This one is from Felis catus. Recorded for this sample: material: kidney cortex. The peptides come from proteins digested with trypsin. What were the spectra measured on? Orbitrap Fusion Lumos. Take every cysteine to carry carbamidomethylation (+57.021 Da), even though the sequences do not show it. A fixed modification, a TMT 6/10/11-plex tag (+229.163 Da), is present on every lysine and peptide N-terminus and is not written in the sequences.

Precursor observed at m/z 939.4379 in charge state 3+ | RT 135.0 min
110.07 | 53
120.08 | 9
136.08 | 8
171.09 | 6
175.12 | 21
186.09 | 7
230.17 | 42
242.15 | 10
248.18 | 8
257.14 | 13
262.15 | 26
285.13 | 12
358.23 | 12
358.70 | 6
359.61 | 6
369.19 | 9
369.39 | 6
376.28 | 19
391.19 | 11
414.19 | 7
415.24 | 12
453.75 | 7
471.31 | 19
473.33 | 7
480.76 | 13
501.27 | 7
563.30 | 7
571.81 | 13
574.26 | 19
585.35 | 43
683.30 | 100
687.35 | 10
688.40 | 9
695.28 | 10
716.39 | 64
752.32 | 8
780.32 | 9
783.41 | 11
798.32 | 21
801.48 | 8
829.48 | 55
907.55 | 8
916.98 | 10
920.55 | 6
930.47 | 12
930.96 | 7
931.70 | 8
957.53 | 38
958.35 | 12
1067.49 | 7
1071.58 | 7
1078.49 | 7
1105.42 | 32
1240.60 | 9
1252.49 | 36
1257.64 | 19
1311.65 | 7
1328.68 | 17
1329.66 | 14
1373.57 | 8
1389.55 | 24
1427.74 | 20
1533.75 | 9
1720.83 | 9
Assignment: QLNMIQNADAVHFFCN(deam)YEESR (0.99)
Modifications: deamidation on N16 | Elemental formula: C119[13C]4H183N32[15N]O39S2 | Precursor mass error: +0.8 ppm | Organism: Felis catus
Assignments: 110.07 (imm. H) | 120.08 (imm. F) | 136.08 (imm. Y) | 175.12 (y1) | 186.09 (internal NA) | 230.17 (whole tag) | 242.15 (internal IQ) | 257.14 (internal HF-CO) | 262.15 (y2) | 285.13 (internal HF) | 358.23 (b1) | 391.19 (y3) | 471.31 (b2) | 585.35 (b3) | 683.30 (y5) | 688.40 (a4) | 695.28 (y10++) | 716.39 (b4) | 798.32 (y6) | 801.48 (a5) | 829.48 (b5) | 957.53 (b6) | 958.35 (y7) | 1067.49 (b16++) | 1071.58 (b7) | 1105.42 (y8) | 1252.49 (y9) | 1257.64 (b9) | 1311.65 (b10-NH3) | 1328.68 (b10) | 1389.55 (y10) | 1427.74 (b11)